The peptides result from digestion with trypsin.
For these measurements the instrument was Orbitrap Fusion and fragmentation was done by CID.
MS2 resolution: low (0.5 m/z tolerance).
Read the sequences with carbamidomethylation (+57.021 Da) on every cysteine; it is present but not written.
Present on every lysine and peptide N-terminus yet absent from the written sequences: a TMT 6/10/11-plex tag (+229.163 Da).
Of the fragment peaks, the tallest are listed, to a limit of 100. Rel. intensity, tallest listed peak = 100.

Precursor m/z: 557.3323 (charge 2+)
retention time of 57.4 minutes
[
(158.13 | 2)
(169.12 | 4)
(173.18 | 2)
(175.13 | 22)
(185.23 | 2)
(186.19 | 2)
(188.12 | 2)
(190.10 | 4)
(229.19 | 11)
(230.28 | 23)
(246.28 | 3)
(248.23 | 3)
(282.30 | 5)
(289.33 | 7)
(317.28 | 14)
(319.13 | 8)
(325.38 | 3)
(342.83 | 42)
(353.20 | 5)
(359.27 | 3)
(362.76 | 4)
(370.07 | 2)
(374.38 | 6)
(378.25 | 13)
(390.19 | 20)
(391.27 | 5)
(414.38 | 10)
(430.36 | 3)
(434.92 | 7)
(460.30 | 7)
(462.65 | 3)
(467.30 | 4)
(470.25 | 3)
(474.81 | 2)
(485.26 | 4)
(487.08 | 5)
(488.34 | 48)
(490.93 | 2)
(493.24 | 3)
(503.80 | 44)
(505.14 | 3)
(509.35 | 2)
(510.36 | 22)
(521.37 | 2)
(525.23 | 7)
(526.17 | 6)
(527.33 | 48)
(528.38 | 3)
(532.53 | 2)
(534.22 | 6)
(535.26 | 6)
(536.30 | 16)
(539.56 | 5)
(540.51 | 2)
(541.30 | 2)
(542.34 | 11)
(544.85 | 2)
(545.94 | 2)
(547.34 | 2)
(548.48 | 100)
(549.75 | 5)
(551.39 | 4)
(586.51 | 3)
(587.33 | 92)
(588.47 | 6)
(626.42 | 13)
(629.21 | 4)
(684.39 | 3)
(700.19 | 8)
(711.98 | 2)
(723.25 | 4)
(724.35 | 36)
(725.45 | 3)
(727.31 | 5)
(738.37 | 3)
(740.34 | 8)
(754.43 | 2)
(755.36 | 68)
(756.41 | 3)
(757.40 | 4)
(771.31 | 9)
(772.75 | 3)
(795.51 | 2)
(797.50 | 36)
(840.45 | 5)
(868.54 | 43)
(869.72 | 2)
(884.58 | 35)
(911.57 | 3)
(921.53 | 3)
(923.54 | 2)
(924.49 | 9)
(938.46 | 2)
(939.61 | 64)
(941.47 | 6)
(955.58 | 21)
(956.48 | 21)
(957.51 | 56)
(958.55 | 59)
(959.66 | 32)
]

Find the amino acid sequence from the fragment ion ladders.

Converting the precursor at m/z 557.3323 (2+) to neutral mass gives 1112.650 Da.

y series, read from the C-terminus, beginning at water plus a proton (19.018):
y1 175.13: +156.11 = R
y2 246.28: +71.15 = A
y3 359.27: +112.99 = L/I
y4 430.36: +71.09 = A
y5 527.33: +96.97 = P
y6 626.42: +99.09 = V
y7 740.34: +113.92 = N
y8 797.50: +57.16 = G
The gap from the last y ion to the whole peptide (MH+) is 316.16, which corresponds to S with the terminal +229.16

Reading from the N-terminal end, the b series starts at a proton (1.007):
b1 317.28: +316.27 = S with the terminal +229.16
b2 374.38: +57.10 = G
b3 488.34: +113.96 = N
b4 587.33: +98.99 = V
b5 684.39: +97.06 = P
b6 755.36: +70.97 = A
b7 868.54: +113.18 = L/I
b8 939.61: +71.07 = A
Subtracting water and the last b ion from MH+: 156.04 = R

The matched peptide is SGNVPALAR, calculated mass 1112.650 Da. The ladders do not distinguish L from I.

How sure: 99%
Peak identities:
| m/z | ion |
|---|---|
| 158.13 | y1-NH3 |
| 175.13 | y1 |
| 229.19 | y2-NH3 |
| 246.28 | y2 |
| 289.33 | a1 |
| 317.28 | b1 |
| 359.27 | y3 |
| 374.38 | b2 |
| 430.36 | y4 |
| 460.30 | a3 |
| 470.25 | b3-H2O |
| 488.34 | b3 |
| 510.36 | y5-NH3 |
| 527.33 | y5 |
| 528.38 | y5 13C |
| 548.48 | p-H2O++ |
| 587.33 | b4 |
| 588.47 | b4 13C |
| 626.42 | y6 |
| 684.39 | b5 |
| 740.34 | y7 |
| 755.36 | b6 |
| 756.41 | b6 13C |
| 797.50 | y8 |
| 868.54 | b7 |
| 869.72 | b7 13C |
| 921.53 | b8-H2O |
| 939.61 | b8 |